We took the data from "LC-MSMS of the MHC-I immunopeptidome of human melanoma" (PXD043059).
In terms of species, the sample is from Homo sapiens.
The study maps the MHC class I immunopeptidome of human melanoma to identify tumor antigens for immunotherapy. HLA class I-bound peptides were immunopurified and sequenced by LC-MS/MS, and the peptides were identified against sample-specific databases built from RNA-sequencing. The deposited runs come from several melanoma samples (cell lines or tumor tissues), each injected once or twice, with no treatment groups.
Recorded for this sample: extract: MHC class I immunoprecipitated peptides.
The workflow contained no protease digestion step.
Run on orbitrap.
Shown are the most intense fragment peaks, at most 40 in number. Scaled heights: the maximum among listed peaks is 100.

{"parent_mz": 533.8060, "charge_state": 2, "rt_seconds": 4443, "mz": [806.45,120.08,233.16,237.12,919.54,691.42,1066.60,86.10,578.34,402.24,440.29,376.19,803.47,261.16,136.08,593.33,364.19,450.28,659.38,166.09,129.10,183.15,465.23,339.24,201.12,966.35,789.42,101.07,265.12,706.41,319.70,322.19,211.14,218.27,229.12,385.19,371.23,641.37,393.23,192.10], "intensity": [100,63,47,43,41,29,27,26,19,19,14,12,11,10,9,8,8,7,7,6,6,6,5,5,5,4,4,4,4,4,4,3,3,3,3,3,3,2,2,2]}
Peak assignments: 86.10 = imm L/I; 101.07 = imm Q; 120.08 = imm F; 166.09 = y1; 201.12 = int. LD-CO; 229.12 = int. LD; 233.16 = a2; 261.16 = b2; 322.19 = y2; 376.19 = b3; 450.28 = y3; 578.34 = y4; 691.42 = y5; 789.42 = y6-NH3; 806.45 = y6; 919.54 = y7; 1066.60 = prec
Likeliest peptide: FLDIQKRF
Conf.: near certain
Chemical formula: C51H79N13O12; Calculated monoisotopic mass: 1065.5971 Da; Precursor mass error: +0.3 ppm; Bond coverage: 7 of 7; Organism: Homo sapiens; Order not shown by the fragments: none
Probably co-isolated: TYPIKTPTF [z=2] - 265.12 = b2; 364.19 = y3; 465.23 = y4; 593.33 = y5; 706.41 = y6; 803.47 = y7